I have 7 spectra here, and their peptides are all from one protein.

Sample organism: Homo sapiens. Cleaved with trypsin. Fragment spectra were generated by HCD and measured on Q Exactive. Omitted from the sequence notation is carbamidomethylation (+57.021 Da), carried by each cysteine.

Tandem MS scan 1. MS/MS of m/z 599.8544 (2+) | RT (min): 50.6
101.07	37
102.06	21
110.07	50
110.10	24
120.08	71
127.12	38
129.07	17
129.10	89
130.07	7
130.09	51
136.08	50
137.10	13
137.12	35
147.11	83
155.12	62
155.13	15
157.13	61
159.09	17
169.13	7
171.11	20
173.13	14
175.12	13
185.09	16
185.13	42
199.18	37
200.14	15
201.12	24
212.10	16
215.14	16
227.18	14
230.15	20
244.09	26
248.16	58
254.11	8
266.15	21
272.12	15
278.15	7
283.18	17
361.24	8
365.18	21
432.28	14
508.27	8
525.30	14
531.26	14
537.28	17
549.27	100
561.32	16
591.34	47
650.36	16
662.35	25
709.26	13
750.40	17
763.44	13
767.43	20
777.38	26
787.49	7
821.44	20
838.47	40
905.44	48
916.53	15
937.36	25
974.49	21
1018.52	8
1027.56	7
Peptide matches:
  (+26)-KQELLEALTK	90%
Peaks accounted for:
y1-18: 129.10
y1: 147.11
b1: 155.12
y2: 248.16
y1-17: 130.09
p-17^2+: 591.34
b7: 838.47
a1: 127.12
imm. Q: 101.07
imm. E: 102.06
b2-17: 266.15
y2-18: 230.15
b6: 767.43
b7-17: 821.44
b6-17: 750.40
b2: 283.18
y5: 561.32
y8: 916.53
b4: 525.30
y4: 432.28
y3: 361.24
b4-17: 508.27
y7: 787.49
y9-17: 1027.56

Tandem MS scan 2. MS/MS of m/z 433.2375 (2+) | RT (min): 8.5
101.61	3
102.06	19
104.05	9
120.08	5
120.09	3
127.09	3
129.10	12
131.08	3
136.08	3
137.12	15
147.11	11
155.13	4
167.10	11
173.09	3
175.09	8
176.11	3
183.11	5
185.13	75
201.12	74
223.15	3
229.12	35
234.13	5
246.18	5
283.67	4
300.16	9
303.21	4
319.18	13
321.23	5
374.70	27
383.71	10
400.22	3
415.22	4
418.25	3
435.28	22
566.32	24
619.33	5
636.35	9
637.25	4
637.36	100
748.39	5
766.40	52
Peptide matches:
  VEAMNK(+8)R(+10)	99%
Peaks accounted for:
y5: 637.36
y1: 185.13
a2: 201.12
y6: 766.40
b2: 229.12
y6-18^2+: 374.70
y4: 566.32
y3: 435.28
imm. E: 102.06
y5^2+: 319.18
y6^2+: 383.71
b3: 300.16
imm. M: 104.05
y6-18: 748.39
y2: 321.23
y4^2+: 283.67
y3-17: 418.25

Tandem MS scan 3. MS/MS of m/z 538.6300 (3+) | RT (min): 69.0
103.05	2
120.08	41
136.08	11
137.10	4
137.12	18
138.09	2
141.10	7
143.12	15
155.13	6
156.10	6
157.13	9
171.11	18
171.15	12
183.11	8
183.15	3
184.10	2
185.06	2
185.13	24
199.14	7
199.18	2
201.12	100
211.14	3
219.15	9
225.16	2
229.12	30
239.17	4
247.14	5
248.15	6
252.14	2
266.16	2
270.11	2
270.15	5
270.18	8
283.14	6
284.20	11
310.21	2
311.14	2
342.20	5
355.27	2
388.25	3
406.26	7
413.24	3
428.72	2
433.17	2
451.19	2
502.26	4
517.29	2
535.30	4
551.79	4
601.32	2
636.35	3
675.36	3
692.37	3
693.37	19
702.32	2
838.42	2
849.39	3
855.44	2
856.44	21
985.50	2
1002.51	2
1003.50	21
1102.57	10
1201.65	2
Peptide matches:
  DLLAVVFYGTEK(+8)DK(+8)	99%
Peaks accounted for:
a2: 201.12
imm. F: 120.08
b2: 229.12
LA internal: 185.13
y7: 856.44
y8: 1003.50
y6: 693.37
y1-18: 137.12
AV internal: 171.11
AV-28 internal: 143.12
VV-28 internal: 171.15
LAV internal: 284.20
imm. Y: 136.08
y9: 1102.57
LA-28 internal: 157.13
VF-28 internal: 219.15
AVV internal: 270.18
VV internal: 199.14
y3: 406.26
FY-28 internal: 283.14
EK(+8)-18 internal: 248.15
y1: 155.13
b3: 342.20
VF internal: 247.14
y2: 270.15
y8^2+: 502.26
y9^2+: 551.79
y4: 535.30
y6-18: 675.36
y5: 636.35
b4: 413.24
y3-18: 388.25
y7^2+: 428.72
y10: 1201.65
EK(+8) internal: 266.16
y8-18: 985.50
FY internal: 311.14
y7-18: 838.42
y10^2+: 601.32
y4-18: 517.29
y2-18: 252.14

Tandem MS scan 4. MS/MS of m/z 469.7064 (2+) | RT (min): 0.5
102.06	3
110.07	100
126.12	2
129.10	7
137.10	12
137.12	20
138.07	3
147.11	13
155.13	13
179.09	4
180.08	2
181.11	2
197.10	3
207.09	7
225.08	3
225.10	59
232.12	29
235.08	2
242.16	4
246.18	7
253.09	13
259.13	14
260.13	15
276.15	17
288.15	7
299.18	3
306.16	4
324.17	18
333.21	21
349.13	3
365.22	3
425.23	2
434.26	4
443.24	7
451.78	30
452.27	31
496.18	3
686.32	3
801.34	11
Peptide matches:
  HDNEGSGSK(+8)	99%
Peaks accounted for:
imm. H: 110.07
a2: 225.10
y1-18: 137.12
b2: 253.09
y1: 155.13
y8: 801.34
y5: 443.24
y2: 242.16
b4: 496.18
y3: 299.18
y7: 686.32
imm. E: 102.06
b7^2+: 349.13
b2-18: 235.08
y5-18: 425.23

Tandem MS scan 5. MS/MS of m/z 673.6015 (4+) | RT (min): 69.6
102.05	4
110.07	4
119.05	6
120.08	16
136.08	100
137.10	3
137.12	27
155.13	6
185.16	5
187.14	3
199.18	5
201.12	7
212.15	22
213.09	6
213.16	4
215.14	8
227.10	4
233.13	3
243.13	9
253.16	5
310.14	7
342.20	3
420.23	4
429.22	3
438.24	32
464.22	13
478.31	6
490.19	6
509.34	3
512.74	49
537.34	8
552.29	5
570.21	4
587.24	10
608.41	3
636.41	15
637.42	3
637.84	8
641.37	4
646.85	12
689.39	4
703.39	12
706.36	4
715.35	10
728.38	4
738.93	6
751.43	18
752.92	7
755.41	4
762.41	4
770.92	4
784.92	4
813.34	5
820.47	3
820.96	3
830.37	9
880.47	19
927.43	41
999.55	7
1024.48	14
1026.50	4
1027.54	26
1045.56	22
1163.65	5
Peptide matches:
  R(+10)LGSLVDEFK(+8)ELVYPPDYNPEGK(+8)	99%
Peaks accounted for:
imm. Y: 136.08
y9^2+: 512.74
y8: 927.43
y4: 438.24
y1-18: 137.12
b9: 1027.54
y2: 212.15
b8: 880.47
b7: 751.43
imm. F: 120.08
b6: 636.41
y9: 1024.48
y8^2+: 464.22
b11^2+: 646.85
b12^2+: 703.39
PPDYN internal: 587.24
y6: 715.35
EL internal: 243.13
y7: 830.37
EL-28 internal: 215.14
b11-18^2+: 637.84
b5: 537.34
PPD internal: 310.14
SL internal: 201.12
a9: 999.55
b13^2+: 752.92
PD internal: 213.09
K(+8)ELV internal: 478.31
PDYN internal: 490.19
y1: 155.13
LV-28 internal: 185.16
y5: 552.29
b10: 1163.65
PE internal: 227.10
imm. E: 102.05
y4-18: 420.23
LV internal: 213.16
ELV internal: 342.20
a6: 608.41
a5: 509.34

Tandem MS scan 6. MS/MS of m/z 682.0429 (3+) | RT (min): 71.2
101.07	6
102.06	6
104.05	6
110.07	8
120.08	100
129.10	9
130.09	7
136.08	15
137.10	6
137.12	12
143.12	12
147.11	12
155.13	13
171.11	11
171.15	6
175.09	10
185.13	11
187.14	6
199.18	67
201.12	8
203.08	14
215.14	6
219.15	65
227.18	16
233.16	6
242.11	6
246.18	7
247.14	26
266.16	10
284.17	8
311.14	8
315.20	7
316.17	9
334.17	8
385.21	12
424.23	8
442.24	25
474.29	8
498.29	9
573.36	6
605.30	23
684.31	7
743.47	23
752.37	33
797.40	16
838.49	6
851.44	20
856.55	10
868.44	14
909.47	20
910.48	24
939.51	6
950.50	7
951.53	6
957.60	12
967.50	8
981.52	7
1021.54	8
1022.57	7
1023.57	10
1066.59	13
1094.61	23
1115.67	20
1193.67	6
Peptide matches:
  IISSDR(+10)DLLAVVFYGTEK(+8)	99%
Peaks accounted for:
imm. F: 120.08
a2: 199.18
VF-28 internal: 219.15
y6: 752.37
VF internal: 247.14
y4: 442.24
b8: 910.48
b10: 1094.61
y5: 605.30
y7: 851.44
y16^2+: 909.47
b7: 797.40
b2: 227.18
imm. Y: 136.08
y1: 155.13
y1-18: 137.12
AV-28 internal: 143.12
AV internal: 171.11
LA internal: 185.13
b9: 1023.57
y2-18: 266.16
y2: 284.17
FY internal: 311.14
y4-18: 424.23
IS internal: 201.12
y9: 1021.54
y8: 950.50
b11: 1193.67
imm. E: 102.06

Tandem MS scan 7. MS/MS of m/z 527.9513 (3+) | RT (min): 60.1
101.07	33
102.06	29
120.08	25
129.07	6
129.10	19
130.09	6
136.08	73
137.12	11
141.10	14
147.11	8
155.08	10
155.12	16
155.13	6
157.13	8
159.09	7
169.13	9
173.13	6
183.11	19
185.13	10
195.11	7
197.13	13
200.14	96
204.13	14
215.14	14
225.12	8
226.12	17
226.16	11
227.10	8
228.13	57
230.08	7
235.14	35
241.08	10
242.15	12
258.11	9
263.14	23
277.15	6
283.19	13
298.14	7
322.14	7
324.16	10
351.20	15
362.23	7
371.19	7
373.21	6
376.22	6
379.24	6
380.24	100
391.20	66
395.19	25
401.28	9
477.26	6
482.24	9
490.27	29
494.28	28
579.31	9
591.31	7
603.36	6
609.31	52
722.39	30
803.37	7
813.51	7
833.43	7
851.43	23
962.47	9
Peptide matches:
  NIYVLQELDNPGAK(+8)	99%
Peaks accounted for:
y4: 380.24
a2: 200.14
imm. Y: 136.08
b3: 391.20
b2: 228.13
y6: 609.31
YV-28 internal: 235.14
imm. Q: 101.07
y7: 722.39
b4: 490.27
imm. E: 102.06
y5: 494.28
YV internal: 263.14
y8: 851.43
PGA internal: 226.12
y3: 283.19
LQ internal: 242.15
y2: 226.16
y1-18: 137.12
PG internal: 155.08
y9-17: 962.47
QE internal: 258.11
y8-18: 833.43
DN internal: 230.08
LQE internal: 371.19
y4-18: 362.23
y1: 155.13
GA internal: 129.07
IYV internal: 376.22
IY internal: 277.15
y5-17: 477.26

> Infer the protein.
X-ray repair cross-complementing protein 6 (XRCC6, P12956).

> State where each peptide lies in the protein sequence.
IISSDRDLLAVVFYGTEK (75-92), DLLAVVFYGTEKDK (81-94), NIYVLQELDNPGAK (101-114), VEAMNKR (511-517), RLGSLVDEFKELVYPPDYNPEGK (517-539), HDNEGSGSK (545-553), KQELLEALTK (596-605).

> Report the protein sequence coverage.
Of the 609 residues in the protein, the peptides cover 82, or 13%.